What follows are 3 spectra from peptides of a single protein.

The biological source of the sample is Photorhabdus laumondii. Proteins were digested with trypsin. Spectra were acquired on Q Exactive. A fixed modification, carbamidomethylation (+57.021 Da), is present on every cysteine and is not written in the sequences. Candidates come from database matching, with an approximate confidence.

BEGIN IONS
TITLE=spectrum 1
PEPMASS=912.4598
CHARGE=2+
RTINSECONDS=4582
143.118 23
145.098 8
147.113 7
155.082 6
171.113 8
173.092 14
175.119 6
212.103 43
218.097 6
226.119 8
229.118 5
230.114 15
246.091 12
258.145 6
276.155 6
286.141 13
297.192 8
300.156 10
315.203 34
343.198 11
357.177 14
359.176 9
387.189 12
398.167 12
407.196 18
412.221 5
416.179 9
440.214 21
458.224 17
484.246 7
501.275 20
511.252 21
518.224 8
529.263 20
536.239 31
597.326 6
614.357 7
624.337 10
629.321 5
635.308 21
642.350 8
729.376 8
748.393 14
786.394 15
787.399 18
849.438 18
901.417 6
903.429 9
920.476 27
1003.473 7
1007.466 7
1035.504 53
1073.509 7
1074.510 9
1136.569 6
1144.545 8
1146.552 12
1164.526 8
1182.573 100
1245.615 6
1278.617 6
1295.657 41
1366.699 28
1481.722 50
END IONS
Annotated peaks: y1 +K 147.11 | y2 +E 276.16 | y3 +M 407.20 | y4 +E 536.24 | y5 +V 635.31 | y6 +L 748.39 | y7 +T 849.44 | y8 +A 920.48 | y9 +D 1035.50 | y10 +F 1182.57 | y11 +L 1295.66 | y12 +A 1366.70 | y13 +D 1481.72 | b2 +AT 173.09 | b3 +G 230.11 | b4 +I 343.20 | b5 +D 458.22 | b6 +A 529.26 | b7 +L 642.35 | y2-18 258.15 | y4-18 518.22 | b2-18 155.08 | b3-18 212.10 | b5-18 440.21 | b6-18 511.25 | b7-18 624.34 | a2 145.10 | a4 315.20 | a6 501.28 | a7 614.36 | int(GI-28) 143.12 | int(GI) 171.11 | int(ID) 229.12 | int(GID) 286.14 | int(IDA) 300.16 | int(GIDA) 357.18 | int(TGID) 387.19
Suggested sequence: ATGIDALFDATLVEMEK
ID confidence: 99%

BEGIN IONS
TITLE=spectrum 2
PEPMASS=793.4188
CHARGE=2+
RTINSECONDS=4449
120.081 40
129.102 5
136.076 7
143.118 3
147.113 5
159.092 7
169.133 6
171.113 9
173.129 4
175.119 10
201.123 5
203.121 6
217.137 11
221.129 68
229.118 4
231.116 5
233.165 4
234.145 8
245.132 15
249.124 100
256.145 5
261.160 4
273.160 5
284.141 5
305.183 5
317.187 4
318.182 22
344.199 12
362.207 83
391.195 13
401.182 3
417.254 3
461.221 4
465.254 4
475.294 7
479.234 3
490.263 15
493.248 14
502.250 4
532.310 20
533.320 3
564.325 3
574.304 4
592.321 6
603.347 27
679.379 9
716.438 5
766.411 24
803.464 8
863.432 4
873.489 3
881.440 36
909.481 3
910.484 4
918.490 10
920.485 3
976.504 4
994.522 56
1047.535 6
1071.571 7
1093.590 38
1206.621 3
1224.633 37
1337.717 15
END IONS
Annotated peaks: y1 +K 147.11 | y2 +S 234.15 | y3 +A 305.18 | y6 +GIG 532.31 | y7 +F 679.38 | y8 +S 766.41 | y9 +D 881.44 | y10 +L 994.52 | y11 +V 1093.59 | y13 +IM 1337.72 | b2 +TF 249.12 | b3 +I 362.21 | b4 +M 493.25 | b5 +V 592.32 | b11 1224.63 | y1-18 129.10 | y9-18 863.43 | y10-18 976.50 | b2-18 231.12 | b3-18 344.20 | b5-18 574.30 | b11-18 1206.62 | a2 221.13 | a4 465.25 | a5 564.33 | int(GI-28) 143.12 | int(GI) 171.11 | int(LD-28) 201.12 | int(IM-28) 217.14 | int(LD) 229.12 | int(FI-28) 233.17 | int(IM) 245.13 | int(FI) 261.16 | int(FGI) 318.18 | immonium F 120.08 | y6 M+1 533.32
Suggested sequence: TFIMVLDSFGIGASK
ID confidence: 99%

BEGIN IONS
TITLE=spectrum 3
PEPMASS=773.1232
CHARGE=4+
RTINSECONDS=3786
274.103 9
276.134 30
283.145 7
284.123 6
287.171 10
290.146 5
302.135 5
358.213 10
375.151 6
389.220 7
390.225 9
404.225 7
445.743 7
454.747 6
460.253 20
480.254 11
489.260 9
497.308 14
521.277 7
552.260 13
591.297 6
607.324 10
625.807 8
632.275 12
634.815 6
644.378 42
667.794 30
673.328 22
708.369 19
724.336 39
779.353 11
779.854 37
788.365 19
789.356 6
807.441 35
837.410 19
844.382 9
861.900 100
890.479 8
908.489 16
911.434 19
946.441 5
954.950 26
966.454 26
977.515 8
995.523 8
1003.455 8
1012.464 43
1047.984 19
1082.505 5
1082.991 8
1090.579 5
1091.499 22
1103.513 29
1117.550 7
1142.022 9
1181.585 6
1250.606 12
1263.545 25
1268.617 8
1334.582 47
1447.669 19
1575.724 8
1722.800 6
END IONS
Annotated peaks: y2 +DR 290.15 | y4 +GL 460.25 | y5 +F 607.32 | y6 +T 708.37 | y7 +E 837.41 | y8 +E 966.45 | y9 +H 1103.51 | y9^2 552.26 | y10 +C 1263.55 | y10^2 632.28 | y11 +A 1334.58 | y11^2 667.79 | y12 +I 1447.67 | y12^2 724.34 | y13 +Q 1575.72 | y13^2 788.37 | y14 +F 1722.80 | y14^2 861.90 | y15^2 +V 911.43 | y16^2 +S 954.95 | y17^2 +D 1012.46 | y18^2 +A 1047.98 | y19^2 +S 1091.50 | y20^2 +T 1142.02 | b3 +TGK 287.17 | b5 +PI 497.31 | b6 +F 644.38 | b7 +Y 807.44 | b7^2 404.23 | b8 +T 908.49 | b8^2 454.75 | b9 +S 995.52 | b11 +AD 1181.59 | b11^2 591.30 | b12 +S 1268.62 | b12^2 634.82 | y13-18^2 779.35 | y13-17^2 779.85 | y16-17^2 946.44 | y17-18^2 1003.46 | y19-17^2 1082.99 | b8-18 890.48 | b8-18^2 445.74 | b9-18 977.52 | b9-18^2 489.26 | b12-18 1250.61 | b12-18^2 625.81 | int(SAD) 274.10 | int(FQ) 276.13 | int(DSV-18) 284.12 | int(DSV) 302.14 | int(PIF) 358.21 | int(TSAD) 375.15 | int(FQI) 389.22 | int(PIFY) 521.28
Suggested sequence: TGKPIFYTSADSVFQIACHEETFGLDR
ID confidence: 99%

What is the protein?
Phosphopentomutase (deoB, Q7N931).

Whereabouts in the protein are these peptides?
TFIMVLDSFGIGASK (4-18), TGKPIFYTSADSVFQIACHEETFGLDR (163-189), ATGIDALFDATLVEMEK (275-291).

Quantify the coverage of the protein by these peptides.
59 out of 407 residues (14%).